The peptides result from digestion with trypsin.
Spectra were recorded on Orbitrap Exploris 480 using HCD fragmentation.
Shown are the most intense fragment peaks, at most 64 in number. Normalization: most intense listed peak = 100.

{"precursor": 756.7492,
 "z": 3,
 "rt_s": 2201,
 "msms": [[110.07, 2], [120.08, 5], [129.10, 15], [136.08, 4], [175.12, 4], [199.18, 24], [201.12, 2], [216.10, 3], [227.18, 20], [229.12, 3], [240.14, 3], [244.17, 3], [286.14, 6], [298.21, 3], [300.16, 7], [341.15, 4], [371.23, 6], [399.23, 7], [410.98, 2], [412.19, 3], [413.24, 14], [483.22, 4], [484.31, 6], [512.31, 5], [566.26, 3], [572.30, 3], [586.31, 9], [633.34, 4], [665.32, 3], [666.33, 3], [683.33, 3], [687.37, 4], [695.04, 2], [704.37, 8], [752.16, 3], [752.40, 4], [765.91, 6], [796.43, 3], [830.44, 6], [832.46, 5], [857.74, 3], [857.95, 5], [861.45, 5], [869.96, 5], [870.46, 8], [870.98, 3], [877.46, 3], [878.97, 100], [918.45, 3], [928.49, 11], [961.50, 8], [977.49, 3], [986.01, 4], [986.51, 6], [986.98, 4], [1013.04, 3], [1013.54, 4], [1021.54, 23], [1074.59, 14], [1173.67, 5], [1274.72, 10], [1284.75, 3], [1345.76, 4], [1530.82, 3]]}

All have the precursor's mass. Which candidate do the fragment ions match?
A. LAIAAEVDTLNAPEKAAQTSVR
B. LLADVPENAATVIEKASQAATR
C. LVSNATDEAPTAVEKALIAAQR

B fits best. Match counts for b and y ions: 3 for A, 20 for B and 2 for C.

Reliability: 0.99
Assigned peaks: y17^2 = 878.97, a2 = 199.18, y20^2 = 1021.54, b2 = 227.18, y10 = 1074.59, b4 = 413.24, y18^2 = 928.49, y12 = 1274.72, y17-NH3^2 = 870.46, y9 = 961.50, y7 = 704.37, internal LADV = 399.23, internal LAD = 300.16, y19^2+i = 986.51, y15^2 = 765.91, a5 = 484.31, internal IEK = 371.23, y16^2 = 830.44, internal ADV = 286.14, y8 = 832.46, y11 = 1173.67, b5 = 512.31, y17-H2O^2 = 869.96, y13 = 1345.76, y19^2 = 986.01, y6 = 633.34, internal PEN = 341.15, y1 = 175.12, internal PENAA = 483.22, y20-NH3^2+i = 1013.54, internal PENA = 412.19, b3 = 298.21, b10-NH3 = 977.49, y15 = 1530.82, internal SQ = 216.10, y20-NH3^2 = 1013.04, internal TV = 201.12